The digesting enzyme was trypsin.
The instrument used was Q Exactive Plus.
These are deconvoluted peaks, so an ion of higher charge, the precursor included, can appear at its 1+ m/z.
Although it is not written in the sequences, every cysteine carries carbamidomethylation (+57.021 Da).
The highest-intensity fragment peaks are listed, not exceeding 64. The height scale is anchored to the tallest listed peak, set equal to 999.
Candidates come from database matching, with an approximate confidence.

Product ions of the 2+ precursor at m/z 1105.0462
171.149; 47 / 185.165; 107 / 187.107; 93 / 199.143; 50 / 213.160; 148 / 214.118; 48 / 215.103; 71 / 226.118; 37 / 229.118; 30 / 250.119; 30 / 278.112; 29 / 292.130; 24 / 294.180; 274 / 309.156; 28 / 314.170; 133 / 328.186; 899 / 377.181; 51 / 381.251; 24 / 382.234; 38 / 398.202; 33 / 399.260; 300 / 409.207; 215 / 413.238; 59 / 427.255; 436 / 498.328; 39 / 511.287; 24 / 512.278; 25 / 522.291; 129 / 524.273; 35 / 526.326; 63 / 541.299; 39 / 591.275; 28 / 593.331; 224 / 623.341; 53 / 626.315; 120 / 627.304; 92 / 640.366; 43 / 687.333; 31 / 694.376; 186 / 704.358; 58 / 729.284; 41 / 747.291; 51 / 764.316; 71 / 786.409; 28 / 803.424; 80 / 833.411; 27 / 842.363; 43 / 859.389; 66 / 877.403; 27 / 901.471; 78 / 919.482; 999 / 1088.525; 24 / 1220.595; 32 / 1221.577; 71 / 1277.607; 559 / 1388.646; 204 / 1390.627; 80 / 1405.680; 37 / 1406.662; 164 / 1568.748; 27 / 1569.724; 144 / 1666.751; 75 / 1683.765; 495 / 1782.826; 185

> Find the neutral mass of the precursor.
(m/z − 1.00728) × 2 = 2208.078 Da.

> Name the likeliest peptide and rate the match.
VLDVVNYQ[Deamidated]GDWPQTAIDFK (confidence 99%)

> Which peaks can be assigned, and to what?
294.18 (y2) | 409.21 (y3) | 522.29 (y4) | 593.33 (y5) | 694.38 (y6) | 919.48 (y8) | 1220.60 (y10) | 1277.61 (y11) | 1406.66 (y12) | 1569.72 (y13) | 1683.77 (y14) | 1782.83 (y15) | 213.16 (b2) | 328.19 (b3) | 427.26 (b4) | 526.33 (b5) | 640.37 (b6) | 803.42 (b7) | 901.47 (y8-18) | 1088.53 (y9-17) | 1388.65 (y12-18) | 1666.75 (y14-17) | 623.34 (b6-17) | 786.41 (b7-17) | 185.17 (a2) | 399.26 (a4) | 498.33 (a5) | 171.15 (internal-VV-28) | 187.11 (internal-DV-28) | 199.14 (internal-VV) | 214.12 (internal-VN) | 215.10 (internal-DV) | 226.12 (internal-PQ) | 229.12 (internal-LD) | 250.12 (internal-NY-28) | 278.11 (internal-NY) | 314.17 (internal-DVV) | 377.18 (internal-VNY) | 398.20 (internal-PQTA) | 511.29 (internal-PQTAI) | 626.32 (internal-PQTAID)